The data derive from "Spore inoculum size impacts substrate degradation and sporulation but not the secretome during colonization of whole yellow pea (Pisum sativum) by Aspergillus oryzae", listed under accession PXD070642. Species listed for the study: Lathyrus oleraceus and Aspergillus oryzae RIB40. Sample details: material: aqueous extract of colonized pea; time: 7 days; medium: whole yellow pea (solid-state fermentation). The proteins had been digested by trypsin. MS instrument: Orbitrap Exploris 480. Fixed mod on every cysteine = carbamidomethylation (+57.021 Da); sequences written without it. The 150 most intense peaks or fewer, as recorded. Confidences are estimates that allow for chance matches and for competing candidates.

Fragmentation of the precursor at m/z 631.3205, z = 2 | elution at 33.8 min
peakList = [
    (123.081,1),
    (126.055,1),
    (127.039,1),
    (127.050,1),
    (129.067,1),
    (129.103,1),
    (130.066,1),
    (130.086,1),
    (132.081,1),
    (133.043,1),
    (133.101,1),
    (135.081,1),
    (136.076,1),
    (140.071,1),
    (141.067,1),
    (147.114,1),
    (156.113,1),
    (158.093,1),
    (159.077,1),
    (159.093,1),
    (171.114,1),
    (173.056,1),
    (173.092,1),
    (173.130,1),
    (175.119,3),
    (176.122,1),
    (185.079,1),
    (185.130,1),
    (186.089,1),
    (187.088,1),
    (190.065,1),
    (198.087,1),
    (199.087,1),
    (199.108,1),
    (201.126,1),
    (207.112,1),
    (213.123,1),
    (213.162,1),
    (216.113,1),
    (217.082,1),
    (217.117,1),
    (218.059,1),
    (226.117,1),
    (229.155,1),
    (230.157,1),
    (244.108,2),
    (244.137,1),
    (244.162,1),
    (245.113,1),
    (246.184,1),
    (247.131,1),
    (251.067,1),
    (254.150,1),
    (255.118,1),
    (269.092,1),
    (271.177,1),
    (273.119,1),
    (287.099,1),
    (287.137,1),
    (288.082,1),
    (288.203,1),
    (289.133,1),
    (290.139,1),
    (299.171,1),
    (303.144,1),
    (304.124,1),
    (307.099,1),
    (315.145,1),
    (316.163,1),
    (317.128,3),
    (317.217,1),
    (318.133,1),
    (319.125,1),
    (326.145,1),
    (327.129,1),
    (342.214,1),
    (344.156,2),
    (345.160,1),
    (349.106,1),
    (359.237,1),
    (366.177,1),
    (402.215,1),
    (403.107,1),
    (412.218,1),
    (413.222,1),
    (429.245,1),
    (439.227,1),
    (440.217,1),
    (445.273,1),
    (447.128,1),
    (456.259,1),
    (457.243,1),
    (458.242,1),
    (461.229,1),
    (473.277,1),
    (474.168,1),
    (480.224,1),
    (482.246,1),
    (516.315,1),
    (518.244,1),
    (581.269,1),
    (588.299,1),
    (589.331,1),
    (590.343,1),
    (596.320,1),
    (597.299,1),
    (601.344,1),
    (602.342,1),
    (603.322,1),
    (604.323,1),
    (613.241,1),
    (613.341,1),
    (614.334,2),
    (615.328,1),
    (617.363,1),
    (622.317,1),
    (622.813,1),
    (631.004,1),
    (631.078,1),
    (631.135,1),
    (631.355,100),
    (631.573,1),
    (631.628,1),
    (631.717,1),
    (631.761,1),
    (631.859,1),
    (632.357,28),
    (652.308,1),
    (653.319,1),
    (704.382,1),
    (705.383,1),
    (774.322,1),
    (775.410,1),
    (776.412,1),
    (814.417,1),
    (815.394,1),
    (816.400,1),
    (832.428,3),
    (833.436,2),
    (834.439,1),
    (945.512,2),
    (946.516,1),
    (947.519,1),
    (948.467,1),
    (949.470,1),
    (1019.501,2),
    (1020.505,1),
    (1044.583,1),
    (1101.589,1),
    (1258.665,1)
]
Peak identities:
175.12 → y1
832.43 → y9
317.13 → b3
945.51 → y10
833.44 → y9 iso1
218.06 → b2
946.52 → y10 iso1
289.13 → a3
775.41 → y8
603.32 → y6
318.13 → b3 iso1
158.09 → y1-NH3
834.44 → y9 iso2
133.04 → a1
776.41 → y8 iso1
815.39 → y9-NH3
947.52 → y10 iso2
816.40 → y9-NH3 iso1
814.42 → y9-H2O
190.07 → a2
622.32 → prec-H2O^2+
287.14 → int GATG
1044.58 → y11
622.81 → prec-H2O^2+ iso1
290.14 → a3 iso1
604.32 → y6 iso1
176.12 → y1 iso1
Potential peptides:
#1 CGVLGATGSVGQR	0.99
PTMs: only the fixed ones
Molecular formula: C50H88N18O18S
Precursor error: +1.6 ppm
Bond coverage: 6 of 12
Observed mass: 1260.626 Da
Stretches of unproven order: C1-G2, A6-T7, G8-Q12